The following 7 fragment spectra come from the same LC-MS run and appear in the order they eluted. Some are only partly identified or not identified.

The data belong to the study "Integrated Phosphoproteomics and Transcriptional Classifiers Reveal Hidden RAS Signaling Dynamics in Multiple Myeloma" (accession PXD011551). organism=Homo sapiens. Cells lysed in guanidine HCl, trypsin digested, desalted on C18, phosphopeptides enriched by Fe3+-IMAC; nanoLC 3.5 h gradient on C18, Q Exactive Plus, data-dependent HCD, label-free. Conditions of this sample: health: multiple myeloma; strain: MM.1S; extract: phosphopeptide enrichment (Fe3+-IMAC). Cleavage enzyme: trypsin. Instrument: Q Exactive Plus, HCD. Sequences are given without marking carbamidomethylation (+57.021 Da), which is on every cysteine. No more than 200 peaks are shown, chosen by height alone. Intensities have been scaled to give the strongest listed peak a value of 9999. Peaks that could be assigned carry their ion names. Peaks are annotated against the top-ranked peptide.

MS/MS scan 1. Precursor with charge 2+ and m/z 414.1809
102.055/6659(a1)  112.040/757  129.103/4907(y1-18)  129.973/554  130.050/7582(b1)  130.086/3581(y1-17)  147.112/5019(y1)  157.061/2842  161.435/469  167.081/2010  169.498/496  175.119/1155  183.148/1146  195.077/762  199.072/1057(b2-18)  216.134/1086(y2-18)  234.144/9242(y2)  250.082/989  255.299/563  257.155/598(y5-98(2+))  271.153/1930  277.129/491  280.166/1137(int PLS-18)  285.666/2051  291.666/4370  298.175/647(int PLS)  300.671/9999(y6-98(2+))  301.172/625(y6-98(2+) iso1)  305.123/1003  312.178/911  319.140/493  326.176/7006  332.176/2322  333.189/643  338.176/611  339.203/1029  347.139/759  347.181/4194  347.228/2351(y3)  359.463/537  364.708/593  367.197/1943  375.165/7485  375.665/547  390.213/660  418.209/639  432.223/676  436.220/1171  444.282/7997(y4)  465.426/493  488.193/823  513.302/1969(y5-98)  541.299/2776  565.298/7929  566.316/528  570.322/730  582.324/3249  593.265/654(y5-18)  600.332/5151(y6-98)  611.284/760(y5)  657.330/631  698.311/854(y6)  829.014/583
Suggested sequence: [Acetyl]-SSS[Phospho]PLSK
Certainty: 0.95
Competing matches: none in contention
Modifications: acetylation on the N-terminus and phosphorylation on S3 | Formula: C31H55N8O16P | Calculated mass: 826.3474 Da

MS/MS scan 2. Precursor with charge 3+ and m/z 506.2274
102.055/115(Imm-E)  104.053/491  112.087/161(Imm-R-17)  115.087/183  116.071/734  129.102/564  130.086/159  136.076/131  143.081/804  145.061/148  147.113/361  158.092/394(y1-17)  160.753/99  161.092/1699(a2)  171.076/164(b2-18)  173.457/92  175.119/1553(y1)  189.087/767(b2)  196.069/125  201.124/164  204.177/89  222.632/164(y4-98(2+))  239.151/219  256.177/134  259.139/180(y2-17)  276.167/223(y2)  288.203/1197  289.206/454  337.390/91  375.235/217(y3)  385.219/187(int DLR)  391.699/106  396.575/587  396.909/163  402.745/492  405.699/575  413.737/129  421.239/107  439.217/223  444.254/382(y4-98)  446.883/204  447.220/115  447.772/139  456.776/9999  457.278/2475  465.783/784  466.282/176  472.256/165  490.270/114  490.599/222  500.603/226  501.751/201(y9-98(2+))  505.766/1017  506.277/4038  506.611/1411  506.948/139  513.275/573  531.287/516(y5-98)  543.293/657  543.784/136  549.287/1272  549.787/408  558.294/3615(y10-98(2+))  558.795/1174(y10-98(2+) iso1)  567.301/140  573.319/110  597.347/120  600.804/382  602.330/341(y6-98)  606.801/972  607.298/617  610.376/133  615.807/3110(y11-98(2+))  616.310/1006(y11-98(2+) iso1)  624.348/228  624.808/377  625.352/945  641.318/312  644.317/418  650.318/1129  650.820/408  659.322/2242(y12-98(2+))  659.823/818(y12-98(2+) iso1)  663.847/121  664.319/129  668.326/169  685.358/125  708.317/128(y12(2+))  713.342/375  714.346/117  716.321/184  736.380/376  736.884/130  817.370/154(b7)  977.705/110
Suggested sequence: TSDLRDEASS[Phospho]VTR
Certainty: 0.80
Competing matches: TSDLRDEAS[Phospho]SVTR, 0.20

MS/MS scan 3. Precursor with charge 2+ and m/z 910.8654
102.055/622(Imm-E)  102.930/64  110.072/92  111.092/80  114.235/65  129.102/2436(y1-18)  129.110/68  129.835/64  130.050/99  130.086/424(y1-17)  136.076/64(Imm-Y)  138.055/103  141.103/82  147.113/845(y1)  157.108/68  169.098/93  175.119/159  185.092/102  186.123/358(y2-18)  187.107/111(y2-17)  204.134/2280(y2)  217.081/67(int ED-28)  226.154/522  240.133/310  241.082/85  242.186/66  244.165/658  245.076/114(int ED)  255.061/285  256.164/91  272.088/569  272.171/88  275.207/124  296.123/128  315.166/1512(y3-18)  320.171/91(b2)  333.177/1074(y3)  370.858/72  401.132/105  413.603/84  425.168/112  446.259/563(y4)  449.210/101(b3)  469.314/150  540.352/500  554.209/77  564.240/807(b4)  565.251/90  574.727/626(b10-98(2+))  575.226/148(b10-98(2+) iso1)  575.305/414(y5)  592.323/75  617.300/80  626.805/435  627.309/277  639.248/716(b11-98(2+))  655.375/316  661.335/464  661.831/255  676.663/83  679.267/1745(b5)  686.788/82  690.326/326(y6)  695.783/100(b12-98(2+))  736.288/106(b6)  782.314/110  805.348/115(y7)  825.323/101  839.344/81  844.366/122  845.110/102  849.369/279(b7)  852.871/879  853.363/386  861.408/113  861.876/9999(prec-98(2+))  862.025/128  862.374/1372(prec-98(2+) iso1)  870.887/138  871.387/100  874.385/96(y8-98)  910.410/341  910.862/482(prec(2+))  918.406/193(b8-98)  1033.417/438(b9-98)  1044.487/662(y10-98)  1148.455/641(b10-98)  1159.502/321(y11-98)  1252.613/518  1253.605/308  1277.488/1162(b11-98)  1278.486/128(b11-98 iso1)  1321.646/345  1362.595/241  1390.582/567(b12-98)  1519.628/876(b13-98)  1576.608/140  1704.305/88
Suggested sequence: RYEDDGIS[Phospho]DDEIEGK
Certainty: 0.99
Competing matches: none in contention
Modifications: phosphorylation on S8 | Formula: C71H110N19O35P | Calculated mass: 1819.7149 Da

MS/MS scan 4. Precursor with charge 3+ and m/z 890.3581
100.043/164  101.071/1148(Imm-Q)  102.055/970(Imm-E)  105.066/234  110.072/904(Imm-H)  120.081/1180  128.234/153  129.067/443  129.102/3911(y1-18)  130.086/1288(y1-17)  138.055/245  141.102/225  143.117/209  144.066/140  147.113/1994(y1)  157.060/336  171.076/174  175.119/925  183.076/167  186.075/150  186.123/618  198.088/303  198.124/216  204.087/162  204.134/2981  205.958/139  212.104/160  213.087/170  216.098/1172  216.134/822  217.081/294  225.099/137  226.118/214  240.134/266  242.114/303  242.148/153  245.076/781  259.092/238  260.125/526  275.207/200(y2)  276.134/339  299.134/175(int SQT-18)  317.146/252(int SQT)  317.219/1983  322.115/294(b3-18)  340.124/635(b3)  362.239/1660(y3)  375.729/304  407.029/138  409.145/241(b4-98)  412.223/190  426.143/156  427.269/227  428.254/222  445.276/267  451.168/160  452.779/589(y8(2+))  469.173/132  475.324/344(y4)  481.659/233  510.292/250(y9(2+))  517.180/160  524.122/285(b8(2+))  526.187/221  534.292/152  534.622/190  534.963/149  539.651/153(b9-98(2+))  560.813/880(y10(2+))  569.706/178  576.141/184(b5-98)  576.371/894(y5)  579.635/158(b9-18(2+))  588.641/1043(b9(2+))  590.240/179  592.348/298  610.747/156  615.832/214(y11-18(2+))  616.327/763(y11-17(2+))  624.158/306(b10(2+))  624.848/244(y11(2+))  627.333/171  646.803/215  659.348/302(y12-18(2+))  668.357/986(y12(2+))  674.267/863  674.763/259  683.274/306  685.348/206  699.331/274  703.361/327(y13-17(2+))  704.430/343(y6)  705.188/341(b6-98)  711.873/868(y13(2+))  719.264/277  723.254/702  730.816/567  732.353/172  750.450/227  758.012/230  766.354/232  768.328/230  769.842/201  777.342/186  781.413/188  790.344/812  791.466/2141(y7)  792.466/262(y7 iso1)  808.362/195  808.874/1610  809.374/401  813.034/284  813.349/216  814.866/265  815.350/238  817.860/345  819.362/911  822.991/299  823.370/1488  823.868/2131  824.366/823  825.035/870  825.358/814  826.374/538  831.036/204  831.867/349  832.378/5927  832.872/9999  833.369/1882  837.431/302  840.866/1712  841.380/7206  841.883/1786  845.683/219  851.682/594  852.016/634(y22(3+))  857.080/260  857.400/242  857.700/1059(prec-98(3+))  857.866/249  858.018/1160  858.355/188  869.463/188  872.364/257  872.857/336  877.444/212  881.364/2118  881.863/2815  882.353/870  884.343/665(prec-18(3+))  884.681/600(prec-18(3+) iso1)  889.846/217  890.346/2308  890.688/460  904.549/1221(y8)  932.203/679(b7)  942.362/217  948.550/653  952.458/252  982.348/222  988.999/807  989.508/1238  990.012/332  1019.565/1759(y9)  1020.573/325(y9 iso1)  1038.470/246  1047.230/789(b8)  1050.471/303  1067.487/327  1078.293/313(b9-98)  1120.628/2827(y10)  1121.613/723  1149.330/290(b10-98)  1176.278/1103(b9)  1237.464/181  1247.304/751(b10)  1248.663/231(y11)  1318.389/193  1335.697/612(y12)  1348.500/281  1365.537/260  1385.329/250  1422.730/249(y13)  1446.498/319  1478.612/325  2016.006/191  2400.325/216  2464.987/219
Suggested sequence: DSHS[Phospho]S[Phospho]EEDEASSQTDLSQTISKK
Certainty: 0.90
Competing matches: none in contention
Modifications: phosphorylation on S4 and phosphorylation on S5 | Formula: C99H163N29O53P2 | Calculated mass: 2668.0426 Da

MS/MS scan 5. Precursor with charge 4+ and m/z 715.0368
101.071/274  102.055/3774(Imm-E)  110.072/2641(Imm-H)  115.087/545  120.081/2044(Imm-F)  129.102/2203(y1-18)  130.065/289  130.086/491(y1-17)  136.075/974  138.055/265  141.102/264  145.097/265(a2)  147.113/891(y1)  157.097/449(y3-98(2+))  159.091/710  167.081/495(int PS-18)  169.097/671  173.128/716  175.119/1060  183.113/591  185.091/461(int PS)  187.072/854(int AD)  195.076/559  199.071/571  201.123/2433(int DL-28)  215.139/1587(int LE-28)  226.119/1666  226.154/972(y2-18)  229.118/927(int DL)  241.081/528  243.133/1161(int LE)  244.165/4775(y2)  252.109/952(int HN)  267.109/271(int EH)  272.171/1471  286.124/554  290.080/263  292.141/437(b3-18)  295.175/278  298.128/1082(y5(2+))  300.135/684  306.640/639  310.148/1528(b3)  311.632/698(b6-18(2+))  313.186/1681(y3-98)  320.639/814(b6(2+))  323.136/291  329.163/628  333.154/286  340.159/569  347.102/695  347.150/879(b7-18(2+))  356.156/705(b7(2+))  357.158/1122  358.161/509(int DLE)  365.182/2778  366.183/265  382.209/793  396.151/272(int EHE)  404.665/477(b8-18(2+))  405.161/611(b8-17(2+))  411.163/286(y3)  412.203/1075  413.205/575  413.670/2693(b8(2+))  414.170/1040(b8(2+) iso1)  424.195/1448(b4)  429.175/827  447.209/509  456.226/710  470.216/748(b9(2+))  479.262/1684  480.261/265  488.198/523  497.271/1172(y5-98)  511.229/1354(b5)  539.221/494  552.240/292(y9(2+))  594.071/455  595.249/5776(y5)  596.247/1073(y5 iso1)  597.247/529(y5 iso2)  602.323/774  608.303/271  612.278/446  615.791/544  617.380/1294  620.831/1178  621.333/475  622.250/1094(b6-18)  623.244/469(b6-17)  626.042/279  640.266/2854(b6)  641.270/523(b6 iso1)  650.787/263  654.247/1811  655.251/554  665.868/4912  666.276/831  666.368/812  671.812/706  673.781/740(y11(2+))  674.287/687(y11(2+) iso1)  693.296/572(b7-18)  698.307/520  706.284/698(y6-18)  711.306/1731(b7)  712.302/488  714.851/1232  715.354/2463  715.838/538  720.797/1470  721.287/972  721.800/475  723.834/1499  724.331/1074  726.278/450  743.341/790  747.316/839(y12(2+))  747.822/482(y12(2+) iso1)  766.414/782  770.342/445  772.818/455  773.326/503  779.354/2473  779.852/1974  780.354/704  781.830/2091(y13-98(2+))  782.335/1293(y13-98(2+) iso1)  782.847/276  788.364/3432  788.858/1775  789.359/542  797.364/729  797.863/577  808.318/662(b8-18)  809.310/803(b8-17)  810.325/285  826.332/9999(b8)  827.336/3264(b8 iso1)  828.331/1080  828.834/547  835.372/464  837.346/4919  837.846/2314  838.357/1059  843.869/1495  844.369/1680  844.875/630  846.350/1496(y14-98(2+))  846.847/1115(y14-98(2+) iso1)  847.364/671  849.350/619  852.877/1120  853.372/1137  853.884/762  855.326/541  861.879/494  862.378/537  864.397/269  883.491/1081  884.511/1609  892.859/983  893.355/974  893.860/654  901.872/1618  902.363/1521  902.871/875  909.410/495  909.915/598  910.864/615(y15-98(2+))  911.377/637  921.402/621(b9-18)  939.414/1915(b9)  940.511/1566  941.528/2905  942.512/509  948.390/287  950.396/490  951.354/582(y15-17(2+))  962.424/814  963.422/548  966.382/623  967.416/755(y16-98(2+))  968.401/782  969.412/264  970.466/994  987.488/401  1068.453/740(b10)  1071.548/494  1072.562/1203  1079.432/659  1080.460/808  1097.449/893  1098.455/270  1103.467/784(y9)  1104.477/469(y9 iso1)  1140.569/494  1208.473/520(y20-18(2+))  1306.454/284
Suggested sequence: TAHNSEADLEES[Phospho]FNEHELEPSS[Phospho]PK
Certainty: 0.95
Competing matches: none in contention
Modifications: phosphorylation on S12 and phosphorylation on S22 | Formula: C113H171N31O52P2 | Calculated mass: 2856.1165 Da

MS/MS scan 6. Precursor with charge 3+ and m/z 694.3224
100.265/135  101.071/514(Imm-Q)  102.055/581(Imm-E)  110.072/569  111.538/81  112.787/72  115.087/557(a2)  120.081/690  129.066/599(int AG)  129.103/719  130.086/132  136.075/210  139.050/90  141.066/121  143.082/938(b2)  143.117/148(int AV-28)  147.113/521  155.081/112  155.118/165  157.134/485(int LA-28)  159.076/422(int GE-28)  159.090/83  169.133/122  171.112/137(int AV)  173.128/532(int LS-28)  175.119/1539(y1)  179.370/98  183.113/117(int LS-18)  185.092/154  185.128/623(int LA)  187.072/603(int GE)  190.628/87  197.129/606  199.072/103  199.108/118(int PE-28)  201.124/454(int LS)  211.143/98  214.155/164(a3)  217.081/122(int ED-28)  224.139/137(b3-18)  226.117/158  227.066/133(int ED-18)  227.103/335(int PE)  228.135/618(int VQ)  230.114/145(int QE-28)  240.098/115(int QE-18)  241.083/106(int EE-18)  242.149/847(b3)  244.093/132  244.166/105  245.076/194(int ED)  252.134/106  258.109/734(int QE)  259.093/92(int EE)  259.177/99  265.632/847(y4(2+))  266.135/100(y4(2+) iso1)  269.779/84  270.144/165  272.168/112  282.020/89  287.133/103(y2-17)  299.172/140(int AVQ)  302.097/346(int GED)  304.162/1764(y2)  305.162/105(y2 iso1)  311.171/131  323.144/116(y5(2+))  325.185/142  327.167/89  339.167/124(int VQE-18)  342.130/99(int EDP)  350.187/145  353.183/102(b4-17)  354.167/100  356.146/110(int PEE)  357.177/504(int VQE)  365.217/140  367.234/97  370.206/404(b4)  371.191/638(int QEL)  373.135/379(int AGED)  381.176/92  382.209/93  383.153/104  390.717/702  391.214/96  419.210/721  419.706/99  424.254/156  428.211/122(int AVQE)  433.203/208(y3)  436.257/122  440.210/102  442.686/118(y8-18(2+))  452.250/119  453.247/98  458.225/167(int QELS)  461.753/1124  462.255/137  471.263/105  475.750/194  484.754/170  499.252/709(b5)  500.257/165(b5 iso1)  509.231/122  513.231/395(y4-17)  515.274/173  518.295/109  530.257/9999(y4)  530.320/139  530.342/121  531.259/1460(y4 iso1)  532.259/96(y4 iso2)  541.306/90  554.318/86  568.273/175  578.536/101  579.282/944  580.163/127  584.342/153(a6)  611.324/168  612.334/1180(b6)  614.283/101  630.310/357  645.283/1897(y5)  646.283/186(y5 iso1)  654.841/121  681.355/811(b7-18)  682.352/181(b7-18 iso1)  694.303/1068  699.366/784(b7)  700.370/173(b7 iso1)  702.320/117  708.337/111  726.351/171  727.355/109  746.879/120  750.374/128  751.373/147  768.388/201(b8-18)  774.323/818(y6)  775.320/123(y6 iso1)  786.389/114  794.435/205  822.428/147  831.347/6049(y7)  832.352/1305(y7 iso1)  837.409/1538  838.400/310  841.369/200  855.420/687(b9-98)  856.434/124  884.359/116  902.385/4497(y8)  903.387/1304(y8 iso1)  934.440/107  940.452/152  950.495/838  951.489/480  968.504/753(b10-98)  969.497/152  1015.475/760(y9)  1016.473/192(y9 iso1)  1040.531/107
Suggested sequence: AAVQELSSS[Phospho]ILAGEDPEER
Certainty: 0.50
Competing matches: AAVQELSS[Phospho]SILAGEDPEER, 0.45

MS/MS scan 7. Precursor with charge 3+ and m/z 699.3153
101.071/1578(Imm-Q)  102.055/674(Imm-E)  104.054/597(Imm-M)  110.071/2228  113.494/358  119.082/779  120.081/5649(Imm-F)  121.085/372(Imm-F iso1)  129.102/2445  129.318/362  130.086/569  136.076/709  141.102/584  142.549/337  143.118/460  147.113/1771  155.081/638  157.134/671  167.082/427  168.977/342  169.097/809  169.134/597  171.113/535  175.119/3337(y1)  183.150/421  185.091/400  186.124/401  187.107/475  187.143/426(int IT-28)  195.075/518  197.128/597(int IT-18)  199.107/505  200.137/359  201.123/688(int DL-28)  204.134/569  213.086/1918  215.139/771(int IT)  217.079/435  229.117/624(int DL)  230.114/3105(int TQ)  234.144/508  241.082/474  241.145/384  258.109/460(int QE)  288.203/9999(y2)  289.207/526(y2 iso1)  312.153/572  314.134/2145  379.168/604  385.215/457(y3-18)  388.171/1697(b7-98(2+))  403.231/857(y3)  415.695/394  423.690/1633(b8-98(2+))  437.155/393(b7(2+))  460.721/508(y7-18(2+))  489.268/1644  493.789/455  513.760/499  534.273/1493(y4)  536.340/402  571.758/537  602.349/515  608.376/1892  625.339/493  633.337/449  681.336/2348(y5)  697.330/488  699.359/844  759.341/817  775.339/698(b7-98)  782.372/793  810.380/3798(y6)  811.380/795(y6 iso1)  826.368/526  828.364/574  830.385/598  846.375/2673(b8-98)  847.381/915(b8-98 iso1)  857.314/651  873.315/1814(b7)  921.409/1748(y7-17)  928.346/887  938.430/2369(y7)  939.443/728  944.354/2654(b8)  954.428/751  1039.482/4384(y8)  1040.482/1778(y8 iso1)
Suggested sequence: RM[Oxidation]LS[Phospho]SSDAITQEFMDLR
Certainty: 0.40
Competing matches: RM[Oxidation]LSS[Phospho]SDAITQEFMDLR, 0.35; RM[Oxidation]LSSS[Phospho]DAITQEFMDLR, 0.20